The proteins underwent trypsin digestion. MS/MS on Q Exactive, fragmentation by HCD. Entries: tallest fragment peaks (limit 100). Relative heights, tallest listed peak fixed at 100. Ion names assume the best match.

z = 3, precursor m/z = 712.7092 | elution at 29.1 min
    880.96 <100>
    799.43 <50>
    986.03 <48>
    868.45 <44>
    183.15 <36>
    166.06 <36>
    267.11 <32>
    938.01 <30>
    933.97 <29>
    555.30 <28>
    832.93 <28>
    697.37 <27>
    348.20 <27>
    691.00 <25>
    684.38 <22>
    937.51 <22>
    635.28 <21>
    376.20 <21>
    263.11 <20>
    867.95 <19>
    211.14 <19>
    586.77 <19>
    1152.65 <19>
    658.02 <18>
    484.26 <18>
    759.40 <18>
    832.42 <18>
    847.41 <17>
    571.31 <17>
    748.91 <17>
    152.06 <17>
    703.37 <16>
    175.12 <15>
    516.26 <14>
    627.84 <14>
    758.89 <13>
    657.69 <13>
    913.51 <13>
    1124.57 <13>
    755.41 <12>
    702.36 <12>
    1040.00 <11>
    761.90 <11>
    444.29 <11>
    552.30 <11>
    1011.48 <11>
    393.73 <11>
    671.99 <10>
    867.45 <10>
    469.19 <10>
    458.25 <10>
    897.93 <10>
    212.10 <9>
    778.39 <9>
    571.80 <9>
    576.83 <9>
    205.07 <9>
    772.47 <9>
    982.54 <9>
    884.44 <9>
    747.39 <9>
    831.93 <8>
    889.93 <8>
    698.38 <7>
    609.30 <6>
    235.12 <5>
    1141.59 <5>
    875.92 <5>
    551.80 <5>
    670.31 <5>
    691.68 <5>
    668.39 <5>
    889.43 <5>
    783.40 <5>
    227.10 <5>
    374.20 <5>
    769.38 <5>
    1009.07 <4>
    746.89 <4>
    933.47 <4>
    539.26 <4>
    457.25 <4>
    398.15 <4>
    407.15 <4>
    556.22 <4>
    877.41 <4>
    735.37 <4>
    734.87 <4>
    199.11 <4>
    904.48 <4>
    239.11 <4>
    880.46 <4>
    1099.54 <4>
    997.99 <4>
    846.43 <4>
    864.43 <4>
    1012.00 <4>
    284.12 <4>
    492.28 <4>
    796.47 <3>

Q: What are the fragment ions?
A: 175.12 y1, 444.29 y4, 393.73 y7++, 458.25 y8++, 1141.59 y10, 571.31 y10++, 627.84 y11++, 684.38 y12++, 748.91 y13++, 799.43 y14++, 880.96 y15++, 937.51 y16++, 986.03 y17++, 657.69 y17+++, 166.06 b1, 263.11 b2, 376.20 b3, 539.26 b4, 698.38 y6-NH3, 1124.57 y10-NH3, 864.43 b7-H2O, 235.12 a2, 348.20 a3, 658.02 y17+++ isotope, 938.01 y16++ isotope

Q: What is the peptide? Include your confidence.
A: [+27.9949]-HPIYTELLPEEARDVIGR [90%]